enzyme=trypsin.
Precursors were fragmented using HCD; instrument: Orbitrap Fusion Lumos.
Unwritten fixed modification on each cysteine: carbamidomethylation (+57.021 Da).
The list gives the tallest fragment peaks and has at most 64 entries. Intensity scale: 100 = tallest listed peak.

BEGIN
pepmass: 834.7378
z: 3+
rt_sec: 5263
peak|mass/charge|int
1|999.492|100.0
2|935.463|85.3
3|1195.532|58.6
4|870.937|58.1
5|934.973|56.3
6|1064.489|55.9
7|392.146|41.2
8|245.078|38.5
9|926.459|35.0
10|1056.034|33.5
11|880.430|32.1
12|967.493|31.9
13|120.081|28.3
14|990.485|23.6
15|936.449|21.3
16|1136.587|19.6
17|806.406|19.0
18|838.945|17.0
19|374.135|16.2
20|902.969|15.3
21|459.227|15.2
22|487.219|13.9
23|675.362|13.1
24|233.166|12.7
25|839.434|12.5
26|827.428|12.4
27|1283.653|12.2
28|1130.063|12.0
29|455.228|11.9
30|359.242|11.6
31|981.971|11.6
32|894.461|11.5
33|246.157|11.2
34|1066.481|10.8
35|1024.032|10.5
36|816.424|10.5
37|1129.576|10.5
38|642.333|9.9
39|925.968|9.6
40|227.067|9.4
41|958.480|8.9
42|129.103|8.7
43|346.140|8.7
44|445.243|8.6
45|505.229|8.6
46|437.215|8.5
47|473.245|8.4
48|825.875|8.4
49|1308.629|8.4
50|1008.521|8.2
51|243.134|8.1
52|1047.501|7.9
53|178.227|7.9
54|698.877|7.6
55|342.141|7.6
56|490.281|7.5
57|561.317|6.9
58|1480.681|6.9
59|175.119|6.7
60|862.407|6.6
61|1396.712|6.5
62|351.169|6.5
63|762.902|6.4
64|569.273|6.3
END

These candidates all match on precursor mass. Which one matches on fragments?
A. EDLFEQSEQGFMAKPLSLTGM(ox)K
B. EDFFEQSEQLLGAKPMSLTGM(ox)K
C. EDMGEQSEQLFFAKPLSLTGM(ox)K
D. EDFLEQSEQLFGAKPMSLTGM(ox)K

D fits best.

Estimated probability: 0.90
Lower-ranked matches: EDFLEQSEQLFGAKPM(ox)SLTGMK 0.10
Peak annotations, assuming the first: 120.081 -> imm(F) | 129.103 -> y1-H2O | 227.067 -> b2-H2O | 243.134 -> internal LE | 245.078 -> b2 | 351.169 -> y3 | 374.135 -> b3-H2O | 392.146 -> b3 | 487.219 -> b4-H2O | 505.229 -> b4 | 642.333 -> y12^2+ | 698.877 -> y13^2+ | 762.902 -> y14^2+ | 827.428 -> y15^2+ | 838.945 -> y16-CH4SO^2+ | 862.407 -> y8-H2O | 870.937 -> y16^2+ | 880.430 -> y8 | 902.969 -> y17-CH4SO^2+ | 925.968 -> y17-H2O^2+ | 926.459 -> y17-NH3^2+ | 934.973 -> y17^2+ | 967.493 -> y18-CH4SO^2+ | 990.485 -> y18-H2O^2+ | 999.492 -> y18^2+ | 1008.521 -> y9 | 1024.032 -> y19-CH4SO^2+ | 1047.501 -> y19-NH3^2+ | 1056.034 -> y19^2+ | 1129.576 -> y20^2+ | 1136.587 -> y11 | 1283.653 -> y12 | 1396.712 -> y13
Likely interfering peptide: STGGGLMEEMNAMLAR, charge 2, m/z 834.39; its peaks: 175.119 -> y1 | 246.157 -> y2 | 359.242 -> y3 | 490.281 -> y4 | 561.317 -> y5 | 675.362 -> y6 | 806.406 -> y7 | 1064.489 -> y9 | 1195.532 -> y10